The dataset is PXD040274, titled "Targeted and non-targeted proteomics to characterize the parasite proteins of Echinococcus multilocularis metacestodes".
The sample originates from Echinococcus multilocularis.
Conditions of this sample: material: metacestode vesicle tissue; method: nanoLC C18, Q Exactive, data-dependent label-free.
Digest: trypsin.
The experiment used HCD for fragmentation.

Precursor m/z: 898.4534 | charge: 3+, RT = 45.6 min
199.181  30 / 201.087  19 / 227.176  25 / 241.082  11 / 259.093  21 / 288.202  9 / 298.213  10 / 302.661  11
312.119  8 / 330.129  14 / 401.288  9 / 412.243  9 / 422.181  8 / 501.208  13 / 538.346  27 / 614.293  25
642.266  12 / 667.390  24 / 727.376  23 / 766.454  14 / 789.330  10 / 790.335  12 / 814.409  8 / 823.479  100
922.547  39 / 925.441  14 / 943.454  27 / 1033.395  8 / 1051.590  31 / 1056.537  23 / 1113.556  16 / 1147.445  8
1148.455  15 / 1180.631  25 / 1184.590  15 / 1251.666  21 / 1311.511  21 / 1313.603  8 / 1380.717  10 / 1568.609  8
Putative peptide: TFDHLLSEIGAEEAEEVGVEHLLR
Match probability: 99%
Modifications: none | Chemical formula: C118H185N31O41 | Monoisotopic mass: 2692.3344 Da | Precursor mass error: +1.5 ppm | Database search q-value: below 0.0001 | Protein: 26S proteasome non ATPase regulatory subunit 7 (EmuJ_000687300, A0A068Y4B6) | Residues: 169-192 | Observed mass: 2692.338 Da
Peak annotations: 823.48 [y7] | 922.55 [y8] | 1051.59 [y9] | 943.45 [b8] | 538.35 [y4] | 1180.63 [y10] | 614.29 [b5] | 667.39 [y5] | 1056.54 [b9] | 727.38 [b6] | 1251.67 [y11] | 259.09 [internal EE] | 201.09 [internal AE] | 1113.56 [b10] | 1184.59 [b11] | 330.13 [internal AEE] | 766.45 [y6] | 925.44 [b8-H2O] | 501.21 [b4] | 241.08 [internal EE-H2O] | 1380.72 [y12] | 412.24 [y7^2+] | 288.20 [y2] | 401.29 [y3] | 814.41 [b7] | 312.12 [internal AEE-H2O]
Probably mixed in: LIAWYDNEFGYSC[+57.0215]R [z=2] - 227.18 [b2] | 298.21 [b3] | 422.18 [y3] | 642.27 [y5] | 789.33 [y6] | 1147.45 [y9]